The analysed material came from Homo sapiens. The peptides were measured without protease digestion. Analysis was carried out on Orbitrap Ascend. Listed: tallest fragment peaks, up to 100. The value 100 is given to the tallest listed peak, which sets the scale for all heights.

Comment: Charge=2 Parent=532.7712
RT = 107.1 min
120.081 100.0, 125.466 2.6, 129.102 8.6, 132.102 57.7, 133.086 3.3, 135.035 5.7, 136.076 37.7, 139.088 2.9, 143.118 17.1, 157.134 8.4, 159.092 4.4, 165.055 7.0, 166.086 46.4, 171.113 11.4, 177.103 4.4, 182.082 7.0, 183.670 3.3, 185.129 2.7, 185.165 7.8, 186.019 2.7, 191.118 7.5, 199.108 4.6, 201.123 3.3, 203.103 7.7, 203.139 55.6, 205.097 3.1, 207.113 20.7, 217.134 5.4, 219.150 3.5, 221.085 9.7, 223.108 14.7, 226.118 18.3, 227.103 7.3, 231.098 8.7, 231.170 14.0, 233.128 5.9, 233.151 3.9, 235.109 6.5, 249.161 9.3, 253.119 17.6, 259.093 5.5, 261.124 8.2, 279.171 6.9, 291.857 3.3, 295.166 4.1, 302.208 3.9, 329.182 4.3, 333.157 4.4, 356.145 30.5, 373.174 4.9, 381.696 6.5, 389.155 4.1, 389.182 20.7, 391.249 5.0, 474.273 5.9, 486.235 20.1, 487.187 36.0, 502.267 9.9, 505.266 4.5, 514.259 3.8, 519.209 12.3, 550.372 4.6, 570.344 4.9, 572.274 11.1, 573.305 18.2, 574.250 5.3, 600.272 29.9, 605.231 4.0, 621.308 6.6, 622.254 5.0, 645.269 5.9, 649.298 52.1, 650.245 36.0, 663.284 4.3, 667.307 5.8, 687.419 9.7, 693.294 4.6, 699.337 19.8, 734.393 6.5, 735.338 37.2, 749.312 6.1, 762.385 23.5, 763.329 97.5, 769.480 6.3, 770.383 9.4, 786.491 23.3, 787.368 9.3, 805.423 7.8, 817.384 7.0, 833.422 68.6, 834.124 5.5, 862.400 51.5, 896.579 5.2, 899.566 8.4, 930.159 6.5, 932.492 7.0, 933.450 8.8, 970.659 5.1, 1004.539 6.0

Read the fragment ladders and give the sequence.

A precursor at m/z 532.7712 with charge 2+ means a neutral mass of 1063.528 Da.

Reading from the C-terminal end, the y series starts at water plus a proton (19.018):
y1 132.102: +113.084 = L/I
y2 203.139: +71.037 = A
y3 302.208: +99.069 = V
End of the y ladder to MH+: 762.33 = an open gap

b series, N-terminal end first, starting from the mass of a proton (1.007):
b2 261.124: +260.117 = a gap that could be L/I + M(+15.99), or P + Y
b4 519.209: +258.085 = perhaps E + E
b5 650.245: +131.036 = M
b6 763.329: +113.084 = L/I
b7 862.400: +99.071 = V
MH+ - H2O - last b ion: 184.12 = a gap that could be A + L/I

Partial sequence: <260.117><258.085>MLVAL. Any L could be I.

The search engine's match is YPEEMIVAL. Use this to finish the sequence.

260.117 Da is YP, whose residues add up to 260.116.
258.085 Da is EE, whose residues add up to 258.085.
Peptide mass: 1063.526 Da (calculated).

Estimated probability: 99%
Annotated peaks: 132.102 [y1], 203.139 [y2], 302.208 [y3], 261.124 [b2], 519.209 [b4], 650.245 [b5], 763.329 [b6], 862.400 [b7], 185.129 [y2-H2O], 233.128 [a2], 622.254 [a5], 735.338 [a6], 356.145 [internal PEE], 487.187 [internal PEEM], 600.272 [internal PEEMI], 699.337 [internal PEEMIV], 136.076 [immonium Y]